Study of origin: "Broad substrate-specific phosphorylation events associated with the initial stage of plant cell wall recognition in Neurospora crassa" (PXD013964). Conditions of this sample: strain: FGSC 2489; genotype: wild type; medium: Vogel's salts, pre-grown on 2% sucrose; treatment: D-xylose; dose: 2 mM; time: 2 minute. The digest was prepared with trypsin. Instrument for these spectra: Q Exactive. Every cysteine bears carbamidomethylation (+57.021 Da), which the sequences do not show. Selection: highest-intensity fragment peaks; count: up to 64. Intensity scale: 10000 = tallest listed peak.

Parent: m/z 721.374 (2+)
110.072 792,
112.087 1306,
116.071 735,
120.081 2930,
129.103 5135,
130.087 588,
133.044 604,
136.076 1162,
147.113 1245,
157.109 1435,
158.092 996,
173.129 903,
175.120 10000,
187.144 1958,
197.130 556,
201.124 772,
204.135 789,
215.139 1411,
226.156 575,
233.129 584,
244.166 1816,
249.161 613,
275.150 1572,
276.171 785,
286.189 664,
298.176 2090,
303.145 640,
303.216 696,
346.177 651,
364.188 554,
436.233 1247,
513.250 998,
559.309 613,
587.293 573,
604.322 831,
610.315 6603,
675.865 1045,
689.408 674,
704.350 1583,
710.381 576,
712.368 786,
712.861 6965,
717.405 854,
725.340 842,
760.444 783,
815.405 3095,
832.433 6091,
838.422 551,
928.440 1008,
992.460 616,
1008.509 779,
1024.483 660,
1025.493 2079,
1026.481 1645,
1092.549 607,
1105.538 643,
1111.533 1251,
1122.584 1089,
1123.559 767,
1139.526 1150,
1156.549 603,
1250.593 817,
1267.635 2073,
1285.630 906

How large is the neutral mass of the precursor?
With 1.00728 as the proton mass, (m/z − 1.00728) × 2 = 1440.733 Da.

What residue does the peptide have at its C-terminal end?
Arginine, R.

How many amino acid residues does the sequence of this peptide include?
Residue count: 11.

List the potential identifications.
* RYNGIIDCFKR | almost certain, 99%

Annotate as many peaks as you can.
112.087: immonium R-NH3
120.081: immonium F
133.044: immonium C(cam)
136.076: immonium Y
157.109: y1-H2O
158.092: y1-NH3
175.120: y1
276.171: internal FK
286.189: y2-NH3
303.145: b2-NH3
303.216: y2
587.293: b5-NH3
604.322: b5
610.315: y4
689.408: a6
712.368: parent-H2O^2
712.861: parent-NH3^2
717.405: b6
725.340: y5
815.405: b7-NH3
832.433: b7
838.422: y6
992.460: b8
1105.538: y9-NH3
1111.533: a9
1122.584: y9
1139.526: b9
1250.593: b10-NH3
1267.635: b10
1285.630: y10

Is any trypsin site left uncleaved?
The count is 2, after R1 and K10.

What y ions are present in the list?
y1, y2, y4, y5, y6, y9 and y10.

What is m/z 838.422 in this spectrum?
At m/z 838.422: y6, corresponding to the last 6 residues (IDCFKR), charge 1+.

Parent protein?
ADP,ATP carrier protein (aac, P02723), residues 56 to 66.